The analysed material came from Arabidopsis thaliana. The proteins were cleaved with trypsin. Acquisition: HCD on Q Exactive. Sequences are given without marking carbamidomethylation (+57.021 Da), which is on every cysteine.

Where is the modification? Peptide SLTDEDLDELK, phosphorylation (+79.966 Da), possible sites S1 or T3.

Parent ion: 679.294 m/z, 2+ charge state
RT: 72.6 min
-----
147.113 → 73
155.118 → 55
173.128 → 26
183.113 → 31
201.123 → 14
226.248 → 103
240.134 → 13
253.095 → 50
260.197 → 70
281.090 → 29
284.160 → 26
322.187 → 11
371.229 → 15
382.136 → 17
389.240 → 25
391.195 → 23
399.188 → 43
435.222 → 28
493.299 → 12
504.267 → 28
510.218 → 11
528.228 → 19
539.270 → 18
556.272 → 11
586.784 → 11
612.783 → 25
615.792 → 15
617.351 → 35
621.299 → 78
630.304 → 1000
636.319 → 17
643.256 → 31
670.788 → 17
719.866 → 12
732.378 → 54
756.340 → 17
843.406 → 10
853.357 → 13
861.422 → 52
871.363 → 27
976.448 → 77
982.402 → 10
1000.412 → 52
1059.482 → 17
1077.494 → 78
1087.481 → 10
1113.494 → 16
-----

What is seen for b2 at 281.090 and y9 at 1077.494 fits S1 and does not fit T3. The modified site is S1, giving S[Phospho]LTDEDLDELK.

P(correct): 98%
Peak annotations: 147.113: y1, 183.113: b2-H3PO4, 253.095: a2, 260.197: y2, 281.090: b2, 284.160: b3-H3PO4, 371.229: y3-H2O, 382.136: b3, 389.240: y3, 399.188: b4-H3PO4, 504.267: y4, 528.228: b5-H3PO4, 586.784: y10-H2O^2, 617.351: y5, 630.304: p-H3PO4^2, 643.256: b6-H3PO4, 732.378: y6, 756.340: b7-H3PO4, 843.406: y7-H2O, 861.422: y7, 871.363: b8-H3PO4, 976.448: y8, 1000.412: b9-H3PO4, 1059.482: y9-H2O, 1077.494: y9, 1113.494: b10-H3PO4